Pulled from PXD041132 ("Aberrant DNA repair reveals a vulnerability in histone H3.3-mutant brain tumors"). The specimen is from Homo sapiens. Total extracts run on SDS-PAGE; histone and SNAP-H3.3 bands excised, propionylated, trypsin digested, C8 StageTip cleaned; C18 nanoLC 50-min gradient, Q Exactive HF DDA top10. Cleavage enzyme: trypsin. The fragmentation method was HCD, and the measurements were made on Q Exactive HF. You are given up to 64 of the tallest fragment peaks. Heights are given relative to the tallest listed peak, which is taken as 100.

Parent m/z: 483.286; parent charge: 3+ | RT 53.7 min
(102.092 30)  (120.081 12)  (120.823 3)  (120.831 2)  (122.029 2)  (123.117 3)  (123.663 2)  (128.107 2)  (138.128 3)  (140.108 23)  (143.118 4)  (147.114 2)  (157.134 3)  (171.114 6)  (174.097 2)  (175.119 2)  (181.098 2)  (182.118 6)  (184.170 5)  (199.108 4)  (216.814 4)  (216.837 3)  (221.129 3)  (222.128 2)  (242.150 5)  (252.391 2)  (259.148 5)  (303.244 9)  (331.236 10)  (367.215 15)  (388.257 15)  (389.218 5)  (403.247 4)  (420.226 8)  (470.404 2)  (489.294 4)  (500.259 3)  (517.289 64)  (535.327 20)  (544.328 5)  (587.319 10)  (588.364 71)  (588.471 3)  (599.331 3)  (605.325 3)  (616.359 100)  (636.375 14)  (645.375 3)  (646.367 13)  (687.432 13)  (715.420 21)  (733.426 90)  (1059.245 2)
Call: RFVNVVPTFGK[+56.0262]K
Confidence in the match: 85%
Lower-ranked matches: RFVNVVPTFGKK[+56.0262] (prob. 5%)
Too few site-determining ions to place the modification firmly.
PTMs: propionylation on K11 | Formula: C69H110N18O16 | Calculated monoisotopic mass: 1446.8347 Da | Share of listed intensity explained: 79% | From protein: Ubiquitin-like FUBI-ribosomal protein eS30 fusion protein (FAU, P62861) | Position in protein: 115-126 | Observed mass: 1446.836 Da | Residues whose order the peaks leave open: F2-V3
Interpreted peaks, assuming the first:
  616.36 b5
  733.43 y6
  588.36 a5
  517.29 b4
  715.42 b6
  535.33 y4
  388.26 y3
  367.22 y6^2
  636.38 y5
  687.43 a6
  646.37 y11^2
  120.08 imm. F
  587.32 int(PTFGK[+56.0262])
  331.24 y2
  171.11 int(PT-CO)
  389.22 int(FGK[+56.0262])
  259.15 b4^2
  242.15 int(GK[+56.0262])
  199.11 int(PT)
  403.25 b3
  489.29 a4
  500.26 b4-NH3
  599.33 b5-NH3
  147.11 y1
  181.10 int(PT-H2O)